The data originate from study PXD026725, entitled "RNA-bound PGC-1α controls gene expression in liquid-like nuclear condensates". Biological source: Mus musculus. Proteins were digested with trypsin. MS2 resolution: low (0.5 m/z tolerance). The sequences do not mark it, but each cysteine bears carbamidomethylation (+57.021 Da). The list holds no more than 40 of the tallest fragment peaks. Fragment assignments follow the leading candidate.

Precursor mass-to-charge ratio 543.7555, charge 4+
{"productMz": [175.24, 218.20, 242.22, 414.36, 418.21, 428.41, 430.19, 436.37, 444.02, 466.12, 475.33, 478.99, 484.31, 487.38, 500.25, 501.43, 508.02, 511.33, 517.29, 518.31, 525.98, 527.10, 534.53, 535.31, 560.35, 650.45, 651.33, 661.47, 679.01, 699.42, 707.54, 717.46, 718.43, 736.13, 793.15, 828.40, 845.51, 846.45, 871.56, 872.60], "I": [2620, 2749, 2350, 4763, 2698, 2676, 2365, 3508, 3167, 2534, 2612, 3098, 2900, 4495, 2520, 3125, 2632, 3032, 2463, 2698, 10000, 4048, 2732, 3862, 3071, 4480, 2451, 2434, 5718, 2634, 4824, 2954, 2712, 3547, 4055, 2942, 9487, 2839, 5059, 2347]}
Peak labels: {"y1": 175.24, "y4": 418.21, "y13^2": 650.45, "y14^2": 679.01, "y15^2": 707.54, "y16^2": 736.13, "y18^2": 793.15, "y19^2": 828.40, "b5": 517.29, "b15^3": 436.37, "b5-NH3": 500.25, "b12^2 or y15-H2O^3": 466.12}
Likeliest peptide: VKM[Oxidation]AAAGGGGGGGRYYGGGNEGGR, probability 0.90
Mods: oxidation on M3
Intensity explained: 30%
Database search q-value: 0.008
Protein's organism: Mus musculus
Measured neutral mass: 2170.993 Da